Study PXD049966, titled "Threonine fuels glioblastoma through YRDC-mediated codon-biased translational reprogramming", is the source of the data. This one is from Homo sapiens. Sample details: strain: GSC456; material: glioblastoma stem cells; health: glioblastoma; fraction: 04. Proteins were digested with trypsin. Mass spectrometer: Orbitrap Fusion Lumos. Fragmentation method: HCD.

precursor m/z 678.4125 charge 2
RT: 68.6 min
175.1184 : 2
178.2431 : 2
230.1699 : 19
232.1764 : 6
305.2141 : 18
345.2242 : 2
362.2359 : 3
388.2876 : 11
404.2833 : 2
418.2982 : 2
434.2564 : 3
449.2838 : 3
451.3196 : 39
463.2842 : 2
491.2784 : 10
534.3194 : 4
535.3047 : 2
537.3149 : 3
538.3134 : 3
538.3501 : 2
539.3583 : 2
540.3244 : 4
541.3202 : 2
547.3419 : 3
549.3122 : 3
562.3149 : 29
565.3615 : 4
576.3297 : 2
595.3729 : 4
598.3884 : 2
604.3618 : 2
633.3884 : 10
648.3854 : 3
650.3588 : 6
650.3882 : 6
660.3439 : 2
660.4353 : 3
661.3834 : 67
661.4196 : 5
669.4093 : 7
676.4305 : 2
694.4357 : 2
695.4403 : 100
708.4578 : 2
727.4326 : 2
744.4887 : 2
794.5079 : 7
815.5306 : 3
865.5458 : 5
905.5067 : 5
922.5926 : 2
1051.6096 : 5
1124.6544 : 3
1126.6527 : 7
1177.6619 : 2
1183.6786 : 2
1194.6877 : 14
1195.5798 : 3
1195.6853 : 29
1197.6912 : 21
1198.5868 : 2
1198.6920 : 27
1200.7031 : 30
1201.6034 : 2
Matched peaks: {"cleaved tag": 305.2141, "b1+": 362.2359, "y1+": 451.3196, "a2+": 463.2842, "b2+": 491.2784, "a3+": 534.3194, "b3+": 562.3149, "y2+": 598.3884, "a4+": 633.3884, "b4+": 661.3834, "prec-H2O++": 669.4093, "y3+": 695.4403, "y4+": 794.5079, "y5+": 865.5458, "b6+": 905.5067}
Rank 1: (tmtpro)-GEAVPFK(tmtpro) - 99%
Intensity explained: 53% | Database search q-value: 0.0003 | Source protein: Plasma membrane calcium-transporting ATPase 4 (ATP2B4, P23634) | Taxon: Homo sapiens